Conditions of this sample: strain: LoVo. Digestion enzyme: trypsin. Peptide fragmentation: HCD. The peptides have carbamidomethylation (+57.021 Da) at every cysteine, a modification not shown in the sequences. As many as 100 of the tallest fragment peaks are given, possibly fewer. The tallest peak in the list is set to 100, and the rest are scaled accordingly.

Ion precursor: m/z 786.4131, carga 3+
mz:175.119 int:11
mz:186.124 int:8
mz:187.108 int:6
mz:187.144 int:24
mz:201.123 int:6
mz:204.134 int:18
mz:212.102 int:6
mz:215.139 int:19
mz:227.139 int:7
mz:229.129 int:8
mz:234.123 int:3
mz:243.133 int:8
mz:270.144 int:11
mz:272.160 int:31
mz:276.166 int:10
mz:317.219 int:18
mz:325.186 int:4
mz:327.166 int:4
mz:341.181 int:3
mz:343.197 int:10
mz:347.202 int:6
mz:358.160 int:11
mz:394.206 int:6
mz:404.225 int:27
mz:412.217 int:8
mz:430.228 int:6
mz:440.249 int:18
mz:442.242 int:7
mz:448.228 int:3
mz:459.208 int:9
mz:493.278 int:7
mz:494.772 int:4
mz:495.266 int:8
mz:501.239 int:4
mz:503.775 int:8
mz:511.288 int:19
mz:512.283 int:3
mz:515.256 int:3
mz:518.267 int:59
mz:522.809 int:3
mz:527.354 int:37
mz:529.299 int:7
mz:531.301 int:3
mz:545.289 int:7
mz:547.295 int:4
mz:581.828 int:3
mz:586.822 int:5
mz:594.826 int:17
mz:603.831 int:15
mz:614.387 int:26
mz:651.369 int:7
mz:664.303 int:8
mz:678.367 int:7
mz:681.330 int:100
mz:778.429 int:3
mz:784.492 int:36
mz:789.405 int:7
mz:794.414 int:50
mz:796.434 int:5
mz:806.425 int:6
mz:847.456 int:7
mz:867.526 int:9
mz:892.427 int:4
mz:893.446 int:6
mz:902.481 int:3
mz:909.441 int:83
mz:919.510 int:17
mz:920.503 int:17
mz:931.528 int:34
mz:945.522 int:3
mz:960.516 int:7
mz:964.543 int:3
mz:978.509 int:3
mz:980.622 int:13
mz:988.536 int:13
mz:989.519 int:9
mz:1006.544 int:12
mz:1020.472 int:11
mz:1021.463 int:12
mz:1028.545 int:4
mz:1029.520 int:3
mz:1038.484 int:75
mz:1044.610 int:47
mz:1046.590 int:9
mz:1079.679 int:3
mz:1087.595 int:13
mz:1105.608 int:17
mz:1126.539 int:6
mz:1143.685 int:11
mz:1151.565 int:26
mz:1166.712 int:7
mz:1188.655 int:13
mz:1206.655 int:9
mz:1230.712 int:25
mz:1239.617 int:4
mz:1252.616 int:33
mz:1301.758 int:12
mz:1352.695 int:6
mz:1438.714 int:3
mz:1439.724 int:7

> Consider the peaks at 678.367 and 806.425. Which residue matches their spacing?
The spacing of 128.058 matches glutamine (Q), whose residue mass is 128.059.

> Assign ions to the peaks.
175.119  y1
276.166  y2
347.202  y3
404.225  y4
518.267  y5
681.330  y6
794.414  y7
909.441  y8
1038.484  y9
1151.565  y10
1252.616  y11
1438.714  y13
229.129  b2
442.242  b4
678.367  b6
806.425  b7
919.510  b8
1006.544  b9
503.775  b9²⁺
1105.608  b10
1206.655  b11
603.831  b11²⁺
501.239  y5-NH3
664.303  y6-NH3
1020.472  y9-H2O
1021.463  y9-NH3
212.102  b2-NH3
789.405  b7-NH3
902.481  b8-NH3
988.536  b9-H2O
989.519  b9-NH3
494.772  b9-H2O²⁺
1087.595  b10-H2O
1188.655  b11-H2O
594.826  b11-H2O²⁺
651.369  b12-H2O²⁺
778.429  a7
187.108  internal-SV
187.144  internal-TL-CO
201.123  internal-LS
215.139  internal-TL
243.133  internal-LE
358.160  internal-LED
459.208  internal-TLED

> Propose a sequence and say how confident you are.
  [Carbamyl]-GKNVVHQLSVTLEDLYNGATR (95%)

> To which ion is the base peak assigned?
That's y6 at m/z 681.330, in other words the last 6 residues (YNGATR), charge 1+.

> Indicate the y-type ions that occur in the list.
y1, y2, y3, y4, y5, y6, y7, y8, y9, y10, y11 and y13.

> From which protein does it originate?
DnaJ homolog subfamily A member 1 (DNAJA1, P31689), residues 104 to 124.